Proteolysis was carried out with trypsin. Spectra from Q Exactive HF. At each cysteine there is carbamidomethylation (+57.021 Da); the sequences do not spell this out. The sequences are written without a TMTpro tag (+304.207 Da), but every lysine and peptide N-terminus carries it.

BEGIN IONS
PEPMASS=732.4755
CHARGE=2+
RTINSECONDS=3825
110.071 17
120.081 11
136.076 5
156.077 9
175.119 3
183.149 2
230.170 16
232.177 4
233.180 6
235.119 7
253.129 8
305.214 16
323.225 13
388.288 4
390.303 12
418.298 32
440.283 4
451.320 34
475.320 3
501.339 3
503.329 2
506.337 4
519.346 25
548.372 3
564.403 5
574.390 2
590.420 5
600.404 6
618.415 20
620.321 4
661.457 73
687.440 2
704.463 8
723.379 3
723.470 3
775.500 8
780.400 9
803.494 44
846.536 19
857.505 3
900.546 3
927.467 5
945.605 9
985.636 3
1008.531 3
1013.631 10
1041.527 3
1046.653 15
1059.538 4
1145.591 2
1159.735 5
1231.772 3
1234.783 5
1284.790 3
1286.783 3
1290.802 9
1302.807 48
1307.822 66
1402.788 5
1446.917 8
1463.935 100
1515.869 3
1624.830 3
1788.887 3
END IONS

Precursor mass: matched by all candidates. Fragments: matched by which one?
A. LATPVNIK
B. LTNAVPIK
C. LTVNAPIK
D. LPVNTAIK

The answer is C.

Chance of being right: 0.98
Peak annotations:
precursor 1463.935
y3 661.457
b5 803.494
y1 451.320
b1 418.298
b2 519.346
b3 618.415
y5 846.536
intact tag 305.214
y7 1046.653
a1 390.303
b7 1013.631
y6 945.605
a5 775.500
b3-H2O 600.404
a3 590.420
y2 564.403
b2-H2O 501.339
b6 900.546
precursor-H2O^2+ 723.470
a7 985.636